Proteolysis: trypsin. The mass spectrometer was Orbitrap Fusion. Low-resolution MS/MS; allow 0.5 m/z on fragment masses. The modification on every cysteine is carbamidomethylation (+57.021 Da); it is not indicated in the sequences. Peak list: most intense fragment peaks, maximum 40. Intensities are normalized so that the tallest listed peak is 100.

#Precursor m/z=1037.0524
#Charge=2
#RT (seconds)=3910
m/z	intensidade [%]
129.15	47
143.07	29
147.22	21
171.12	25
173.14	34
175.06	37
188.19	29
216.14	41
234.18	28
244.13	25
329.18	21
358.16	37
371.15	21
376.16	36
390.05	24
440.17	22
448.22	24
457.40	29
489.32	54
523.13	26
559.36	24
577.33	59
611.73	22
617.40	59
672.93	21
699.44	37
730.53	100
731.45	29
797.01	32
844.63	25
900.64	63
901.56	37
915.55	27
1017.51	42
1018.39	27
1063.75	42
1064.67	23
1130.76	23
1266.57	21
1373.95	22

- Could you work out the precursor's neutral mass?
  Neutral mass: 2072.090 Da; formula: (m/z − 1.00728) × 2.

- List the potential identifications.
  TAANVDKGWIGVNAVETISK
Chance of being right: 99%

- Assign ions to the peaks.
  577.33 is y5+, 129.15 is y1-H2O+, 1017.51 is y10+, 216.14 is a3+, 358.16 is b4+, 699.44 is b14++, 173.14 is b2+, 457.40 is b5+, 234.18 is y2+, 915.55 is y17++ or a9+, 1018.39 is y10+ iso1, 244.13 is b3+, 559.36 is y5-H2O+, 448.22 is y4+, 1130.76 is y11+, 1373.95 is y13+, 440.17 is b5-NH3+, 147.22 is y1+, 329.18 is y3-H2O+

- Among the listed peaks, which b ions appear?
  b2, b3, b4, b5 and b14.

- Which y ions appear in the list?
  y1, y2, y4, y5, y10, y11 and y13.

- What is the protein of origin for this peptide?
  Polyphosphate glucokinase (MSMEG_2760, A0QW03), residues 93 to 112.

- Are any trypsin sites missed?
  Missed cleavages: 1; C-terminal to K7.